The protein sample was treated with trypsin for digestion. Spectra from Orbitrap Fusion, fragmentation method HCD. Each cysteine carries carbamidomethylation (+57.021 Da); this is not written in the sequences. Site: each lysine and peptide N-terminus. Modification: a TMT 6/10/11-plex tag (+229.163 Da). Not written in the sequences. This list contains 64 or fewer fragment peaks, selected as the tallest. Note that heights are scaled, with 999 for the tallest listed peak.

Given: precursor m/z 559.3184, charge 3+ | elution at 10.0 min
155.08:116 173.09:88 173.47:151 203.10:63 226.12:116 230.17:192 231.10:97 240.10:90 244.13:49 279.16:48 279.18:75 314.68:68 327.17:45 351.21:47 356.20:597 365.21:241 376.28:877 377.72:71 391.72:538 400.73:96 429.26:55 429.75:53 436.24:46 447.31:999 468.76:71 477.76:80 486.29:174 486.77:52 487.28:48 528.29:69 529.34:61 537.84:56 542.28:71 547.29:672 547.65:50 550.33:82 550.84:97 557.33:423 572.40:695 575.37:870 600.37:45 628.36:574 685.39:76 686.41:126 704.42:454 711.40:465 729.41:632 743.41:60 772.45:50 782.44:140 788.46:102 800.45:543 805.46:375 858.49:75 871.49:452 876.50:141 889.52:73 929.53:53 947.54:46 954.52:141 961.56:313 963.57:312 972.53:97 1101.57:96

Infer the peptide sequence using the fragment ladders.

Precursor m/z 559.3184 at 3+ works out to 1674.933 Da neutral mass.

y series, reading in from the C-terminus, initial value water plus a proton (19.018):
y1 376.28: +357.26 = K(+229.16)
y2 447.31: +71.03 = A
y3 575.37: +128.06 = Q
y4 704.42: +129.05 = E
y5 805.46: +101.04 = T
y6 876.50: +71.04 = A
y7 947.54: +71.04 = A
Gap from the last y ion to MH+: 728.40 = a gap (residues unknown)

Series: b; read from: N-terminus; start: a proton (1.007):
b ion 486.29: +485.28 = maybe Q + Q, after taking off the terminal +229.16
b ion 557.33: +71.04 = A
b ion 628.36: +71.03 = A
b ion 729.41: +101.05 = T
b ion 800.45: +71.04 = A
b ion 871.49: +71.04 = A
b ion 972.53: +101.04 = T
b ion 1101.57: +129.04 = E
From: last b ion; to: whole peptide (MH+ - H2O); difference: 556.36 = a gap (residues unknown)

These singly charged ions give only part of the sequence: <gap 485.28>AATAATEQAK.

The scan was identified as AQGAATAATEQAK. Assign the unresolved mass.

485.28 = [TMT6plex]-AQG (calculated 485.280)
The peptide's calculated mass is 1674.931 Da.

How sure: 99%
Peak assignments: 155.08 (int. AT-18); 173.09 (int. AT); 203.10 (int. TE-28); 226.12 (int. AAT-18); 230.17 (whole tag); 231.10 (int. TE); 244.13 (int. AAT); 376.28 (y(1)); 429.75 (y(6)-18(2+)); 447.31 (y(2)); 486.29 (b(3)); 557.33 (b(4)); 575.37 (y(3)); 600.37 (a(5)); 628.36 (b(5)); 686.41 (y(4)-18); 704.42 (y(4)); 711.40 (b(6)-18); 729.41 (b(6)); 772.45 (a(7)); 782.44 (b(7)-18); 800.45 (b(7)); 805.46 (y(5)); 858.49 (y(6)-18); 871.49 (b(8)); 876.50 (y(6)); 929.53 (y(7)-18); 947.54 (y(7)); 954.52 (b(9)-18); 972.53 (b(9)); 1101.57 (b(10))